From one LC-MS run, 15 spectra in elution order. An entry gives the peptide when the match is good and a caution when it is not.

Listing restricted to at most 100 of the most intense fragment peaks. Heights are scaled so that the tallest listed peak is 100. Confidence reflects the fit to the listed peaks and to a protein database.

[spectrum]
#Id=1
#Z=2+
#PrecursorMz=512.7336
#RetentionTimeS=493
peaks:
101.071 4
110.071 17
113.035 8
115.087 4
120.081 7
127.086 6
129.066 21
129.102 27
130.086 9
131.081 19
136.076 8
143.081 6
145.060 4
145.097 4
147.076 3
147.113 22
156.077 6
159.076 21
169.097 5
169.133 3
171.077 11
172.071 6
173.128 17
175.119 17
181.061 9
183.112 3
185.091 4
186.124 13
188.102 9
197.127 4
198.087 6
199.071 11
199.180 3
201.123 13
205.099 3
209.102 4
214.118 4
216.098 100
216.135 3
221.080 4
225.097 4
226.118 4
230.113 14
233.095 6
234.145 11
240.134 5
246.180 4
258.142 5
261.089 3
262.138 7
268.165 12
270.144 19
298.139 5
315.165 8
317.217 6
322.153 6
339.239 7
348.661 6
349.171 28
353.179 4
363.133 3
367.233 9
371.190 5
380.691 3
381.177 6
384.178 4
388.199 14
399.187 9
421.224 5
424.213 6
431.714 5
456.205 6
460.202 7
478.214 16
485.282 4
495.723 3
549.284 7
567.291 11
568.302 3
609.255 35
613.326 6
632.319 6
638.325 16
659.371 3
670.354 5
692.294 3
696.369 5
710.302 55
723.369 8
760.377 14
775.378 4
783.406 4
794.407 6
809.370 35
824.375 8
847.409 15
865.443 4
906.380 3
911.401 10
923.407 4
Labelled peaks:
147.113 → y1 +K
262.138 → y2 +D
349.171 → y3 +S
478.214 → y4 +E
609.255 → y5 +M
710.302 → y6 +T
809.370 → y7 +V
923.407 → y8 +N
216.098 → b2 +TN
315.165 → b3 +V
129.102 → y1-H2O
130.086 → y1-NH3
460.202 → y4-H2O
692.294 → y6-H2O
906.380 → y8-NH3
198.087 → b2-H2O
199.071 → b2-NH3
298.139 → b3-NH3
399.187 → b4-NH3
188.102 → a2
Peptide: TNVTMESDK (0.99)
Observed mass: 1023.453 Da

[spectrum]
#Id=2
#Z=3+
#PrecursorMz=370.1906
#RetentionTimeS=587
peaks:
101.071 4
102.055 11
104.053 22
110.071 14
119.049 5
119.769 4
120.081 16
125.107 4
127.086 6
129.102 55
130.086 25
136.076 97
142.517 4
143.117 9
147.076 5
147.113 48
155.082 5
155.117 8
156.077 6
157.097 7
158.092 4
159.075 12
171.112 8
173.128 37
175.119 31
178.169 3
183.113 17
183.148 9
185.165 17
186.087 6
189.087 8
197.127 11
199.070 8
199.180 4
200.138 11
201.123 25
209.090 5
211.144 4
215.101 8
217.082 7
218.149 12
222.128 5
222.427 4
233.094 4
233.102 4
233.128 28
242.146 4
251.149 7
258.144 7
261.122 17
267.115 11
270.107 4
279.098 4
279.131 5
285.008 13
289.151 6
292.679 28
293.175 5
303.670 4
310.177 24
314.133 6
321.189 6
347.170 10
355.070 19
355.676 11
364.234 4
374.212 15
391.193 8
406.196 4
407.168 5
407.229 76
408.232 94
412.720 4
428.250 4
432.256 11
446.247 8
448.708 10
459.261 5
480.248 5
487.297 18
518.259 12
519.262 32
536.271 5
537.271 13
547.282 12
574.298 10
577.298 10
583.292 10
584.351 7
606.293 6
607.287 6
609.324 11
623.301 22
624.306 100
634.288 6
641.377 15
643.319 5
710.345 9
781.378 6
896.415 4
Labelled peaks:
175.119 → y1 +R
432.256 → y3 +KE
547.282 → y4 +D
710.345 → y5 +Y
355.676 → y5++
781.378 → y6 +A
391.193 → y6++
896.415 → y7 +D
448.708 → y7++
158.092 → y1-NH3
310.177 → b3-H2O
185.165 → a2
102.055 → immonium E
136.076 → immonium Y
Peptide: LVDAYDKER (0.75)
Observed mass: 1107.550 Da

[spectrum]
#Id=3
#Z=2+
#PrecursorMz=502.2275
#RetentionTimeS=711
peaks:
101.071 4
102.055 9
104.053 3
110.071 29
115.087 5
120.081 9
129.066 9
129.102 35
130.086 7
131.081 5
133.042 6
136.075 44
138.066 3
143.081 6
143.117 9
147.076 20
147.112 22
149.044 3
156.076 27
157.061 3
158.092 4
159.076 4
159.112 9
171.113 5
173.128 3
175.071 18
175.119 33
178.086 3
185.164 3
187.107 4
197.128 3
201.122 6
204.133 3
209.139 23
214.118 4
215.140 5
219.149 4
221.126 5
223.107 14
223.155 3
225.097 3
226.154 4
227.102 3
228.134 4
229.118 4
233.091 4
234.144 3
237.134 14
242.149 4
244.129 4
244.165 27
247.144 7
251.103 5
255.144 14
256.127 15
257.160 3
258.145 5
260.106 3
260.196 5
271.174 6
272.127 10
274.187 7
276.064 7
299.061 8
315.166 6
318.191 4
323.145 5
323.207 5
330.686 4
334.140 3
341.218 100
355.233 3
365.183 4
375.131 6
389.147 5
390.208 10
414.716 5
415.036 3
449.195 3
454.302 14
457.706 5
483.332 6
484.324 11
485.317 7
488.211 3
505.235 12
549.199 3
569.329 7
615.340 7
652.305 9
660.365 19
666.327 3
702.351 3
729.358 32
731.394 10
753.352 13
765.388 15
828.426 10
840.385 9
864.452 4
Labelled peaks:
175.119 → y1 +R
390.208 → y3 +TN
505.235 → y4 +D
652.305 → y5 +F
753.352 → y6 +T
840.385 → y7 +S
251.103 → b2 +YS
158.092 → y1-NH3
488.211 → y4-NH3
233.091 → b2-H2O
334.140 → b3-H2O
223.107 → a2
120.081 → immonium F
136.075 → immonium Y
Peptide: YSTFDTNR (0.95)
Observed mass: 1002.440 Da

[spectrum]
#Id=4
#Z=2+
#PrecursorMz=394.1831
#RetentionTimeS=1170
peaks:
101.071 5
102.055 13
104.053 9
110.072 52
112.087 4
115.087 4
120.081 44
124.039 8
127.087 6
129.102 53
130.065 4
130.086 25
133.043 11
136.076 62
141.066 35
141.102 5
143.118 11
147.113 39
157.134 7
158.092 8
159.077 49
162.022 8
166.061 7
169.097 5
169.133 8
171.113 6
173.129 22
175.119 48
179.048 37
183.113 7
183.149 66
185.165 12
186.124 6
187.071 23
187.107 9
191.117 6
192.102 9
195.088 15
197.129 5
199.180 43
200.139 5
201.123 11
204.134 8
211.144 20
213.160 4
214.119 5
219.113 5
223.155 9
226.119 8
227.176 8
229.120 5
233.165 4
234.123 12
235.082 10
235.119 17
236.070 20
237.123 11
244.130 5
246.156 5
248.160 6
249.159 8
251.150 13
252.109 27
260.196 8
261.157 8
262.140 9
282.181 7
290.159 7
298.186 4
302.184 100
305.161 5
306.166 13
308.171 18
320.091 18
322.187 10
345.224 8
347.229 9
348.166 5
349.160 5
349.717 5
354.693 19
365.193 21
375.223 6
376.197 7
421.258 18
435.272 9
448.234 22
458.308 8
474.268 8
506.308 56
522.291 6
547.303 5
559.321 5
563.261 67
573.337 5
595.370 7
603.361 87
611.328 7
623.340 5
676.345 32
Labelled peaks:
179.048 → y1 +C[Carbamidomethyl]
236.070 → y2 +G
195.088 → b2 +HG
308.171 → b3 +L
421.258 → b4 +I
305.161 → b6++ +MG
290.159 → b3-H2O
104.053 → immonium M
110.072 → immonium H
133.043 → immonium C(cam)
Peptide: HGLIMGC[Carbamidomethyl] (0.40)
Observed mass: 786.352 Da

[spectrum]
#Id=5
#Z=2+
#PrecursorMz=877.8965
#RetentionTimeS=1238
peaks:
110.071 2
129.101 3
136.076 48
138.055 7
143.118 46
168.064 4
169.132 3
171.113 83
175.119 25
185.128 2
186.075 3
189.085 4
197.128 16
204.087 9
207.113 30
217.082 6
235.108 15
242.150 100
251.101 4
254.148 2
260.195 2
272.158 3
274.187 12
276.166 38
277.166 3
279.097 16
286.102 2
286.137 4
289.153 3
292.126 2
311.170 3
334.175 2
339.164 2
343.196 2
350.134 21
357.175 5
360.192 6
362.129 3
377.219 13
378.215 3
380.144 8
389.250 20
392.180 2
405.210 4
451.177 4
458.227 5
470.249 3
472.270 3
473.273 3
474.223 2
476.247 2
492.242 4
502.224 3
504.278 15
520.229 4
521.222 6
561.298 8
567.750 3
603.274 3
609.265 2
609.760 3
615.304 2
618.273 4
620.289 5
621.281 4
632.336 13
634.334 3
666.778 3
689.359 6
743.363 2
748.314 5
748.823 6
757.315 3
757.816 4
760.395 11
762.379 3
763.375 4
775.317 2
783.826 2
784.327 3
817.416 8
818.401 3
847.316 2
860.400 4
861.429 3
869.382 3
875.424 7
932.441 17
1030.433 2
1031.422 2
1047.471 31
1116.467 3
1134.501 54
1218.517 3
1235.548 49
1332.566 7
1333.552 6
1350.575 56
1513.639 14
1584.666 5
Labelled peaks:
175.119 → y1 +R
276.166 → y2 +T
389.250 → y3 +I
504.278 → y4 +D
632.336 → y5 +Q
760.395 → y6 +Q
932.441 → y7 +D[Carbamidomethyl]
1047.471 → y8 +D
1134.501 → y9 +S
567.750 → y9++
1235.548 → y10 +T
618.273 → y10++
1350.575 → y11 +D
1513.639 → y12 +Y
1584.666 → y13 +A
171.113 → b2 +GL
242.150 → b3 +A
405.210 → b4 +Y
621.281 → b6 +DT
615.304 → y5-NH3
743.363 → y6-NH3
1030.433 → y8-NH3
1218.517 → y10-NH3
609.760 → y10-NH3++
1332.566 → y11-H2O
1333.552 → y11-NH3
748.314 → y12-H2O++
784.327 → y13-NH3++
502.224 → b5-H2O
603.274 → b6-H2O
143.118 → a2
377.219 → a4
869.382 → prec-NH3++
185.128 → int. LA
189.085 → int. TS
207.113 → int. AY-CO
217.082 → int. DT
235.108 → int. AY
251.101 → int. YD-CO
279.097 → int. YD
350.134 → int. AYD
357.175 → int. QDI
380.144 → int. YDT
458.227 → int. QDIT
136.076 → immonium Y
Peptide: GLAYDTSDD[Carbamidomethyl]QQDITR (0.60); else GLAYDTSD[Carbamidomethyl]DQQDITR (0.15)
The peaks do not settle the modification site.
Observed mass: 1753.778 Da

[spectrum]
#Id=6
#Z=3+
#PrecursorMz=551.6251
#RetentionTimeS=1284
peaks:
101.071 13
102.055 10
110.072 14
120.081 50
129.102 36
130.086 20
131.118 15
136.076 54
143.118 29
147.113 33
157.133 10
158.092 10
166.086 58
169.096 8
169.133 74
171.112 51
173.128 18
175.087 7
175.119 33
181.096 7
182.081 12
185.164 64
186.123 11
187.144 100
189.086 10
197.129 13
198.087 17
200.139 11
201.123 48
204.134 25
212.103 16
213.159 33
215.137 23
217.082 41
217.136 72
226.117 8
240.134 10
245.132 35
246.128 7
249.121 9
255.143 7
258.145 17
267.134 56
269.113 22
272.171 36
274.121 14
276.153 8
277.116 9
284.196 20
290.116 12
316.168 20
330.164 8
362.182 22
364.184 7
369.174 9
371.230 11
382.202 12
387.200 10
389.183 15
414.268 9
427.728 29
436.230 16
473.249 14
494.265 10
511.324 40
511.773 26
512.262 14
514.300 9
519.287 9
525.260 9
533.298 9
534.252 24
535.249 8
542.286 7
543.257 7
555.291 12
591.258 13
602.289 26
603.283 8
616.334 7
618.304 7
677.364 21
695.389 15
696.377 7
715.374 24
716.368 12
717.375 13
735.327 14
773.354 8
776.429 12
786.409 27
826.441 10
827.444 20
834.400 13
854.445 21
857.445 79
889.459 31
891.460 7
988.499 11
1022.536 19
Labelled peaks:
175.119 → y1 +R
533.298 → y5
854.445 → y8 +PSH
427.728 → y8++
1022.536 → y10 +PA
511.773 → y10++
555.291 → y11++ +S
215.137 → b2 +TI
158.092 → y1-NH3
186.123 → y3-H2O++
197.129 → b2-H2O
187.144 → a2
110.072 → immonium H
Peptide: TITDLSPAPSHGSTLR (0.80)
Observed mass: 1651.853 Da

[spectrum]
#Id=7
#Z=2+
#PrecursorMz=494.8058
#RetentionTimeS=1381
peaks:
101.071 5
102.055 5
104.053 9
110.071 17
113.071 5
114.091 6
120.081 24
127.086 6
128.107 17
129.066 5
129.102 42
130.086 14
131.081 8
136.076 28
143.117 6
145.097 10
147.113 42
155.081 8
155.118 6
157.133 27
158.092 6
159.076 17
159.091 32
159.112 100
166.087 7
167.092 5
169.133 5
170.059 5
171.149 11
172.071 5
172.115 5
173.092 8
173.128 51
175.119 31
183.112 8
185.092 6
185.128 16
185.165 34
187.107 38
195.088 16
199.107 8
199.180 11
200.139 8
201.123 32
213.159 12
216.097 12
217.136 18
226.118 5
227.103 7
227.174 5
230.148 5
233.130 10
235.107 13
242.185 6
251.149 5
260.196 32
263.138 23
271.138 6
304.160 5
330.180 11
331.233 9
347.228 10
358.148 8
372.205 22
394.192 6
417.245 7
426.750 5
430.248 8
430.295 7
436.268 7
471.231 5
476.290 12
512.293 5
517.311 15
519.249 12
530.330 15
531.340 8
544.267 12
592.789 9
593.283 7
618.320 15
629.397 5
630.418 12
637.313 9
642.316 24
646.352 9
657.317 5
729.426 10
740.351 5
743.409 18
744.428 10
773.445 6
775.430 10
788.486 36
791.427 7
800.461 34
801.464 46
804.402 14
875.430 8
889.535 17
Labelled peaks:
147.113 → y1 +K
260.196 → y2 +I
331.233 → y3 +A
630.418 → y6 +SIV
788.486 → y8 +GT
889.535 → y9 +T
201.123 → b2 +VT
129.102 → y1-H2O
130.086 → y1-NH3
242.185 → y2-H2O
436.268 → y9-H2O++
183.112 → b2-H2O
173.128 → a2
230.148 → a3
Peptide: VTGTSIVAIK (0.99)
Observed mass: 987.597 Da

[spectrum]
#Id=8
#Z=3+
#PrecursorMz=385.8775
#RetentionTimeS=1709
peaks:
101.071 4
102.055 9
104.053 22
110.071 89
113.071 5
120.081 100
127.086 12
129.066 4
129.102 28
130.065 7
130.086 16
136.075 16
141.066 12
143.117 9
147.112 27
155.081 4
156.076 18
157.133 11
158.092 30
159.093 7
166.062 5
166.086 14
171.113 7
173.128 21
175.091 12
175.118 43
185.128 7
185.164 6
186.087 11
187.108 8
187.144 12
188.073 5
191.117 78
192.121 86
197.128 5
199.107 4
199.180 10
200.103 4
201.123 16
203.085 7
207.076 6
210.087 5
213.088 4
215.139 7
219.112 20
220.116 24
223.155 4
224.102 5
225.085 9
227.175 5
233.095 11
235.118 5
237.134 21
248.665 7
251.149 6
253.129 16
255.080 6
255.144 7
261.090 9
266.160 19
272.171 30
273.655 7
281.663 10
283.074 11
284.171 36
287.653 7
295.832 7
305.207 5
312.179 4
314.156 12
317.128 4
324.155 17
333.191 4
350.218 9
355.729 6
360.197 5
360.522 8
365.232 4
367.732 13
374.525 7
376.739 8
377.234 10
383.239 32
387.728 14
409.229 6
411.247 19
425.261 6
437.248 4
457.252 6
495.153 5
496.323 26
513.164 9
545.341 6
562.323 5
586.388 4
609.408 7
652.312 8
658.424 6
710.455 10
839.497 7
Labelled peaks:
147.112 → y1 +K
284.171 → y2 +H
383.239 → y3 +V
192.121 → y3++
496.323 → y4 +L
248.665 → y4++
609.408 → y5 +L
305.207 → y5++
710.455 → y6 +T
355.729 → y6++
839.497 → y7 +E
186.087 → b2 +NA
317.128 → b3 +M
129.102 → y1-H2O
130.086 → y1-NH3
266.160 → y2-H2O
411.247 → y7-H2O++
158.092 → a2
350.218 → int. LVH
102.055 → immonium E
104.053 → immonium M
110.071 → immonium H
Peptide: NAMETLLVHK (0.99)
Observed mass: 1154.611 Da

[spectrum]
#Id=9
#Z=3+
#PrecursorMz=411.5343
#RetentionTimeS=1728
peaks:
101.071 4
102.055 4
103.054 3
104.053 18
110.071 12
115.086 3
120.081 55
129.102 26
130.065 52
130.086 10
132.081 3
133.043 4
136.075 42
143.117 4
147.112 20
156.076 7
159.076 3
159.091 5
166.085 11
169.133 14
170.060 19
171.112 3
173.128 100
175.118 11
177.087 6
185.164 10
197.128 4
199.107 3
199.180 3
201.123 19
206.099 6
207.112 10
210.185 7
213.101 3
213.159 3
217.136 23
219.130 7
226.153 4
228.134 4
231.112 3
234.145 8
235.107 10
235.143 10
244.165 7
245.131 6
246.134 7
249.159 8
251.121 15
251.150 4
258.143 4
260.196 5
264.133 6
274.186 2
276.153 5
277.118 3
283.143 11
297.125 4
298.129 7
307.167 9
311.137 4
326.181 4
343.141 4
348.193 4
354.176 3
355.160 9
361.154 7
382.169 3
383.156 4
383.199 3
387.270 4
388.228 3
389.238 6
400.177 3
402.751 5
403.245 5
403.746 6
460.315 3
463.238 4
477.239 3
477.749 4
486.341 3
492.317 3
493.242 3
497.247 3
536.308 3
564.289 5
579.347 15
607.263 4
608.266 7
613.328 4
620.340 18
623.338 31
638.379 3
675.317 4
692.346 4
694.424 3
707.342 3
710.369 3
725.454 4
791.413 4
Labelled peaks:
156.076 → y1 +H
213.101 → y2 +G
326.181 → y3 +L
463.238 → y4 +H
564.289 → y5 +T
692.346 → y6 +Q
791.413 → y7 +V
477.749 → y8++ +Y
675.317 → y6-NH3
251.121 → a2
101.071 → immonium Q
104.053 → immonium M
110.071 → immonium H
120.081 → immonium F
136.075 → immonium Y
Peptide: MFYVQTHLGH (0.90)
Observed mass: 1231.581 Da

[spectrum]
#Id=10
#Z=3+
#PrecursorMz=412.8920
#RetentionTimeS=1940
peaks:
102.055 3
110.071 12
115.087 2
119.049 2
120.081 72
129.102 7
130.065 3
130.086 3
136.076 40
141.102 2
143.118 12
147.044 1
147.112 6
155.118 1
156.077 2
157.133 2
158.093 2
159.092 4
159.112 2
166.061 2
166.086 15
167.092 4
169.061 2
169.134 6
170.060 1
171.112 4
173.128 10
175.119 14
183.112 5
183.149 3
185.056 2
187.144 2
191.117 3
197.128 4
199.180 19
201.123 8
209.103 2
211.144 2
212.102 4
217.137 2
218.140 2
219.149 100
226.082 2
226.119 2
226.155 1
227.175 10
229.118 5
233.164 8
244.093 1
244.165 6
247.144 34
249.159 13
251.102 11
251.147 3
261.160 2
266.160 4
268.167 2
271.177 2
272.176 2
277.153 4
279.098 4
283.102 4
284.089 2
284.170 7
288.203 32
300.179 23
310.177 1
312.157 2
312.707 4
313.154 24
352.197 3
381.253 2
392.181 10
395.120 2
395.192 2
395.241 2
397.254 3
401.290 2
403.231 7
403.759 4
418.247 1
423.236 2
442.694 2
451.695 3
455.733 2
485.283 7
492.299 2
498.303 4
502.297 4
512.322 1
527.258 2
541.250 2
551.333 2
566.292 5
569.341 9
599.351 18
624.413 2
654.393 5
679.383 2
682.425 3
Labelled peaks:
147.112 → y1 +K
284.170 → y2 +H
397.254 → y3 +L
498.303 → y4 +T
569.341 → y5 +A
682.425 → y6 +I
277.153 → b2 +YI
392.181 → b3 +D
129.102 → y1-H2O
130.086 → y1-NH3
266.160 → y2-H2O
551.333 → y5-H2O
249.159 → a2
110.071 → immonium H
136.076 → immonium Y
Peptide: YIDYIATLHK (0.98)
Observed mass: 1235.654 Da

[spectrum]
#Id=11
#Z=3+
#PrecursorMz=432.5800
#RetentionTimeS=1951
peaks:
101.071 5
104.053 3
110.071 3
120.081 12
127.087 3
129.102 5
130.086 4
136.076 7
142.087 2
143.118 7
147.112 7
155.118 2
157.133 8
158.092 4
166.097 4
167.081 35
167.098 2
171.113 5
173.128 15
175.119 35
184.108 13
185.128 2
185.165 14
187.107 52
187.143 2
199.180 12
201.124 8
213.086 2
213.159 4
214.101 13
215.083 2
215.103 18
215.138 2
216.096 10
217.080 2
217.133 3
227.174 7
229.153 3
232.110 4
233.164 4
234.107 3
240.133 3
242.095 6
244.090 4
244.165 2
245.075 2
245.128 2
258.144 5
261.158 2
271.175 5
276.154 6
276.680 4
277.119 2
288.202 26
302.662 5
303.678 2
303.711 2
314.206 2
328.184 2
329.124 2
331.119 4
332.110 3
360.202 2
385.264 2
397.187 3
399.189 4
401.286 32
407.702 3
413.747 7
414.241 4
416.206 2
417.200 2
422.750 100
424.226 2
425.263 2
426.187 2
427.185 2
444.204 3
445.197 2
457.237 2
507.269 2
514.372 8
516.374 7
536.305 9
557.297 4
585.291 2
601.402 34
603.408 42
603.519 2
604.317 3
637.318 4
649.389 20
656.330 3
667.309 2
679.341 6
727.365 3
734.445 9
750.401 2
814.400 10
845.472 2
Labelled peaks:
175.119 → y1 +R
288.202 → y2 +I
425.263 → y3 +H
585.291 → y4 +C[Carbamidomethyl]
656.330 → y5 +A
727.365 → y6 +A
814.400 → y7 +S
407.702 → y7++
457.237 → y8++ +V
213.159 → b2 +VL
158.092 → y1-NH3
271.175 → y2-NH3
399.189 → y7-NH3++
185.165 → a2
110.071 → immonium H
Peptide: VLGLVSAAC[Carbamidomethyl]HIR (0.99)
Observed mass: 1294.718 Da

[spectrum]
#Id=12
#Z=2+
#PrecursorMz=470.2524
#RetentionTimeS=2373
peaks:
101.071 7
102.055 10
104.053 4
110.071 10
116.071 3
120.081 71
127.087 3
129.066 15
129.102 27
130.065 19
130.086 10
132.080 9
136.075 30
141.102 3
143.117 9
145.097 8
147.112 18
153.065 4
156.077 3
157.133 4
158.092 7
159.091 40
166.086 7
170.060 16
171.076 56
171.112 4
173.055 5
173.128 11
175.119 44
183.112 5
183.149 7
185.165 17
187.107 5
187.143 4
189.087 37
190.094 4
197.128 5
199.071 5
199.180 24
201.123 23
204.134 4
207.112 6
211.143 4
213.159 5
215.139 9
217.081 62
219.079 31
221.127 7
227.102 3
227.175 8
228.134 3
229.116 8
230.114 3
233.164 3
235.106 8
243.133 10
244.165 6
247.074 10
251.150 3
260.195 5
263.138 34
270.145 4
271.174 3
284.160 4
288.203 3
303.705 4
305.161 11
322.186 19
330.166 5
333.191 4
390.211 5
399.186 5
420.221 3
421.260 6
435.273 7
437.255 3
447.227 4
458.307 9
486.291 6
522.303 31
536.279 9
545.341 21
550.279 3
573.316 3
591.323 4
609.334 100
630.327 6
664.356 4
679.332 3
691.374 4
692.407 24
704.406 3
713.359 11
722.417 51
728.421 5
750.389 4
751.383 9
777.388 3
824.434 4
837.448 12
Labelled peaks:
175.119 → y1 +R
322.186 → y2 +F
435.273 → y3 +L
522.303 → y4 +S
609.334 → y5 +S
722.417 → y6 +I
837.448 → y7 +D
217.081 → b2 +TD
330.166 → b3 +I
158.092 → y1-NH3
305.161 → y2-NH3
591.323 → y5-H2O
704.406 → y6-H2O
199.071 → b2-H2O
399.186 → b4-H2O
189.087 → a2
120.081 → immonium F
Peptide: TDISSLFR with an M+1 precursor (0.99)
Observed mass: 938.490 Da (M+1 peak)

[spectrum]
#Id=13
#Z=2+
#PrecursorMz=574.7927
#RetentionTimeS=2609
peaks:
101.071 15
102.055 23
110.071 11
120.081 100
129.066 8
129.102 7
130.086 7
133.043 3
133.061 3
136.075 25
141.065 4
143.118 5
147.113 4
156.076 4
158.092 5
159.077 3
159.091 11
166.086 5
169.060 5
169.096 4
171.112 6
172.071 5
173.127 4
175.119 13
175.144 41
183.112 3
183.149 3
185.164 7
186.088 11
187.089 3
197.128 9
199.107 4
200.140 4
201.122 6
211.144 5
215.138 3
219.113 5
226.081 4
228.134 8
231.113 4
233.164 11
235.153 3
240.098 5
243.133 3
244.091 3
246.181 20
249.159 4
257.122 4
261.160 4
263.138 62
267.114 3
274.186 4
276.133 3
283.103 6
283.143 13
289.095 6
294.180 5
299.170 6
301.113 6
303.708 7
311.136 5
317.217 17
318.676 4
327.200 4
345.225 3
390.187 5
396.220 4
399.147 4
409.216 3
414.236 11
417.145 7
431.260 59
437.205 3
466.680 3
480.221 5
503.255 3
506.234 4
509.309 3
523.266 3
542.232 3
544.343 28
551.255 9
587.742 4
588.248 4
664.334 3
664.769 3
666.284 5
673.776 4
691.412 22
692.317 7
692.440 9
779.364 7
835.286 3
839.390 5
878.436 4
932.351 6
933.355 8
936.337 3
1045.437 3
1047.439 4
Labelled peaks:
166.086 → y1 +F
263.138 → y2 +P
228.134 → b2 +QV
327.200 → b3 +V
414.236 → b4 +S
396.220 → b4-H2O
509.309 → b5-H2O
101.071 → a1
200.140 → a2
120.081 → immonium F
133.043 → immonium C(cam)
Peptide: QVVSLC[Carbamidomethyl]QAPF (0.30)
Observed mass: 1147.571 Da

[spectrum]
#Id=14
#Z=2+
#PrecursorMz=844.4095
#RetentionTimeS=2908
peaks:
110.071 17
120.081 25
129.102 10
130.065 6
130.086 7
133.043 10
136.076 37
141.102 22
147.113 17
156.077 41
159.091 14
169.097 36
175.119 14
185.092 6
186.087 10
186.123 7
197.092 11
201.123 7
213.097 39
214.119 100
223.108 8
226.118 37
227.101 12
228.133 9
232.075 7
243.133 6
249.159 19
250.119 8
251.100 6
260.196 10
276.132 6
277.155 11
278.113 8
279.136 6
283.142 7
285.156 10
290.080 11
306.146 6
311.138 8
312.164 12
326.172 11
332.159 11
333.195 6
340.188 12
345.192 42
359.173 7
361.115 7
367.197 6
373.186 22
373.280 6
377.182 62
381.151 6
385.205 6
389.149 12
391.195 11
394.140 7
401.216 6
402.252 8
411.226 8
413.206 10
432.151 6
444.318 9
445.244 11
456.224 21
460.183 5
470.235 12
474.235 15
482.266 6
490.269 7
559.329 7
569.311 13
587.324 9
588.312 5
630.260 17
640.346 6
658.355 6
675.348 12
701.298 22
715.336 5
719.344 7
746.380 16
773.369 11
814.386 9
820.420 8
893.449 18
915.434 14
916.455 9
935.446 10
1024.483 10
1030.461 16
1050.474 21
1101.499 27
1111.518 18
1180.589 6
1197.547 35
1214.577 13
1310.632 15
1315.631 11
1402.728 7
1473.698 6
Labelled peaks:
147.113 → y1 +K
260.196 → y2 +L
373.280 → y3 +L
444.318 → y4 +A
820.420 → y7 +C[Carbamidomethyl]SE
935.446 → y8 +D
1050.474 → y9 +D
1197.547 → y10 +F
1310.632 → y11 +L
1473.698 → y12 +Y
214.119 → b2 +VN
377.182 → b3 +Y
490.269 → b4 +L
129.102 → y1-H2O
130.086 → y1-NH3
197.092 → b2-NH3
359.173 → b3-H2O
186.123 → a2
391.195 → int. NYL
120.081 → immonium F
133.043 → immonium C(cam)
136.076 → immonium Y
Peptide: VNYLFDDC[Carbamidomethyl]SEALLK with an M+1 precursor (0.99)
Observed mass: 1686.804 Da (M+1 peak)

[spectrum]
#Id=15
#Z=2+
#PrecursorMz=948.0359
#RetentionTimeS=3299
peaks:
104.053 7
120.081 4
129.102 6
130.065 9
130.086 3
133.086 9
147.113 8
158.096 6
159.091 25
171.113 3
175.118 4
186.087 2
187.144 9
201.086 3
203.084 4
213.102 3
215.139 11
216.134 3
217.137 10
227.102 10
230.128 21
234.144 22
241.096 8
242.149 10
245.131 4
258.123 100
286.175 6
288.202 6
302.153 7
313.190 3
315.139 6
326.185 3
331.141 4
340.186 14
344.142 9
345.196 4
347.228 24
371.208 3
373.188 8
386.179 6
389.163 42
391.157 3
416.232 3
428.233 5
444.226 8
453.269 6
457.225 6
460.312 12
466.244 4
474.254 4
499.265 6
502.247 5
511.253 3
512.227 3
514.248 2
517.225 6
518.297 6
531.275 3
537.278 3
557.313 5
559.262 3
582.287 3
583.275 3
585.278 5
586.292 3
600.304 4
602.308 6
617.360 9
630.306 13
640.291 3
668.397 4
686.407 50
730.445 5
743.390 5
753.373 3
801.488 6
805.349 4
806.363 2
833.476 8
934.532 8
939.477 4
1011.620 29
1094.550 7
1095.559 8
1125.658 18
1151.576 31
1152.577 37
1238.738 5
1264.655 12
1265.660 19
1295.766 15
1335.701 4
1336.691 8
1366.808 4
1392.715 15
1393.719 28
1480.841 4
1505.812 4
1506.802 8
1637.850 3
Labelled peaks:
175.118 → y1 +R
288.202 → y2 +L
518.297 → y4 +TE
617.360 → y5 +V
730.445 → y6 +I
801.488 → y7 +A
1011.620 → y9 +PI
1125.658 → y10 +N
1238.738 → y11 +L
1295.766 → y12 +G
1366.808 → y13 +A
1480.841 → y14 +N
215.139 → b2 +TL
286.175 → b3 +A
600.304 → b6 +ENA
511.253 → b5-H2O
512.227 → b5-NH3
582.287 → b6-H2O
583.275 → b6-NH3
640.291 → b7-NH3
753.373 → b8-NH3
187.144 → a2
Peptide: TLAENAGLNPIAIVTELR (0.99)
Observed mass: 1894.057 Da

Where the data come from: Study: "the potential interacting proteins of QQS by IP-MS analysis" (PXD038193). The sample derives from Arabidopsis thaliana. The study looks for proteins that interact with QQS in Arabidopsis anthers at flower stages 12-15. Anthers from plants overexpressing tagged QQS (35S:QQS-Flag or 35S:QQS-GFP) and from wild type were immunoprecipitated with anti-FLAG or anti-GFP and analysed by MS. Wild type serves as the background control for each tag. Recorded for this sample: material: anthers; time: flower stage 12-15; genotype: QQS overexpression (35S:QQS-Flag); extract: anti-FLAG immunoprecipitation. Enzyme: trypsin. Fragmentation was carried out by HCD, with LTQ as the instrument.